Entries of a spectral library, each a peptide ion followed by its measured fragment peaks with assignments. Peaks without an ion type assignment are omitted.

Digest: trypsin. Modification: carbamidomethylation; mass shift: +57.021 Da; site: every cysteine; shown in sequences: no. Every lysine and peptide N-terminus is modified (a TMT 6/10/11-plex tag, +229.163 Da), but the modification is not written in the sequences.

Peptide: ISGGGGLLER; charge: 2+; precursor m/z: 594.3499
m/z 112.0859 | intensity 40 | id R-NH3 immonium
m/z 157.1088 | intensity 29 | id y1-H2O
m/z 158.0910 | intensity 155 | id y1-NH3
m/z 172.0703 | intensity 56 | id int GGG
m/z 175.1175 | intensity 999 | id y1
m/z 215.1380 | intensity 31 | id int LE-CO
m/z 228.1331 | intensity 20 | id int GGL
m/z 229.0906 | intensity 27 | id int GGGG
m/z 230.1693 | intensity 818 | id whole tag
m/z 243.1329 | intensity 34 | id int LE
m/z 287.1337 | intensity 33 | id y2-NH3
m/z 315.2575 | intensity 63 | id a1
m/z 343.2525 | intensity 69 | id b1
m/z 400.2188 | intensity 54 | id y3-NH3
m/z 417.2435 | intensity 19 | id y3
m/z 430.2834 | intensity 19 | id b2
m/z 544.3260 | intensity 19 | id b4
m/z 585.3405 | intensity 43 | id precursor-H2O^2
m/z 601.3519 | intensity 28 | id b5
m/z 630.3753 | intensity 26 | id a6
m/z 658.3699 | intensity 158 | id b6
m/z 701.3907 | intensity 22 | id y7
m/z 743.4601 | intensity 92 | id a7
m/z 758.4124 | intensity 116 | id y8
m/z 771.4542 | intensity 223 | id b7
m/z 845.4450 | intensity 290 | id y9
m/z 856.5436 | intensity 27 | id a8
m/z 884.5366 | intensity 90 | id b8
Confidence: 99%

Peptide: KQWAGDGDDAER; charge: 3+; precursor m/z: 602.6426
m/z 158.0911 | intensity 117 | id y1-NH3
m/z 159.0897 | intensity 178 | id W immonium
m/z 175.1178 | intensity 999 | id y1
m/z 230.1699 | intensity 519 | id whole tag
m/z 244.0924 | intensity 53 | id int AGD
m/z 490.2231 | intensity 72 | id y4
m/z 572.8226 | intensity 86 | id b6^2
m/z 587.4283 | intensity 72 | id b1
m/z 658.8547 | intensity 111 | id b8^2
m/z 662.2708 | intensity 82 | id y6
m/z 716.3648 | intensity 97 | id b9^2
m/z 716.8673 | intensity 118 | id b9^2 isotope
m/z 751.8862 | intensity 84 | id b10^2
Confidence: 98%